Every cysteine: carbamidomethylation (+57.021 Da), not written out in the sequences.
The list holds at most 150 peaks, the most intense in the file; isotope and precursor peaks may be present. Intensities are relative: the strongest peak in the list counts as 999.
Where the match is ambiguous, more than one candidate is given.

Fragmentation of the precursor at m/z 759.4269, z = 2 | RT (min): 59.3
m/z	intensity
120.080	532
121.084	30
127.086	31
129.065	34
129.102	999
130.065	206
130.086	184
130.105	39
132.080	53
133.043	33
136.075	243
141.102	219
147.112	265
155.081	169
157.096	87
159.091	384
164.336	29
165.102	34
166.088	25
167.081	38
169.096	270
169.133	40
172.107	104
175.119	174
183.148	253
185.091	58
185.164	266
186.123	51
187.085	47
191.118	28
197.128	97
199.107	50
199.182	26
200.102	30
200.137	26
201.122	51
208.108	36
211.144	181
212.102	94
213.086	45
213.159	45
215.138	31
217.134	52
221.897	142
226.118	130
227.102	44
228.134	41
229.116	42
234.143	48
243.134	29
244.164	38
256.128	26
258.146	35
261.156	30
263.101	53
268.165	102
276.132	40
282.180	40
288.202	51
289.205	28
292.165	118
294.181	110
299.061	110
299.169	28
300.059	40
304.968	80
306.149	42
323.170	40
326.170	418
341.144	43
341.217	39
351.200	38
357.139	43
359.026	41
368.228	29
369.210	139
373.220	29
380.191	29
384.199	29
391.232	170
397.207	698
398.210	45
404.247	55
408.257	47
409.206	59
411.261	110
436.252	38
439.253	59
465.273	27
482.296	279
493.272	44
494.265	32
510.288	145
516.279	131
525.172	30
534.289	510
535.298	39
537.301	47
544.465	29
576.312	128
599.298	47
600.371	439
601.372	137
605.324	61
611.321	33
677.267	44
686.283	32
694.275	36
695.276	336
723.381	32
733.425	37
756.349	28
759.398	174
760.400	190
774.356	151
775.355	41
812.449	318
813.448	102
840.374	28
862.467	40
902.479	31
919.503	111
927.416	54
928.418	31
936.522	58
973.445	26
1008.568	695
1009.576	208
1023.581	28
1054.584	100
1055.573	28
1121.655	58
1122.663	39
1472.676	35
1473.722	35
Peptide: APLDIPVPDPVKEK 0.99
Modifications: none
Calculated mass: 1516.8501 Da
Intensity explained: 42%
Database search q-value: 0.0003
Protein's organism: Mus musculus
Neutral mass: 1516.839 Da
Stretches of unproven order: A1-P2, P6-V7, P8-D9, P10-V11, K12-E13
Assigned peaks:
147.112: y1 +K
404.247: y3 +KE
600.371: y5 +PV
812.449: y7 +PD
1008.568: y9 +PV
1121.655: y10 +I
169.096: b2 +AP
282.180: b3 +L
397.207: b4 +D
510.288: b5 +I
129.102: y1-H2O
130.086: y1-NH3
258.146: y2-H2O
141.102: a2
369.210: a4
482.296: a5
294.181: internal PVP
326.170: internal PLD
409.206: internal PVPD
439.253: internal PLDI
537.301: internal PDPVK
605.324: internal PVPDPV
130.105: y1-H2O 13C
398.210: b4 13C
601.372: y5 13C
813.448: y7 13C
1009.576: y9 13C
1122.663: y10 13C

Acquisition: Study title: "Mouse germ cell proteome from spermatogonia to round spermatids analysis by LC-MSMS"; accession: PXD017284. The sample was taken from Mus musculus. Sample details: material: male germ cells; fraction: fraction 2. Cleavage enzyme: trypsin. Setup: Q Exactive HF, HCD.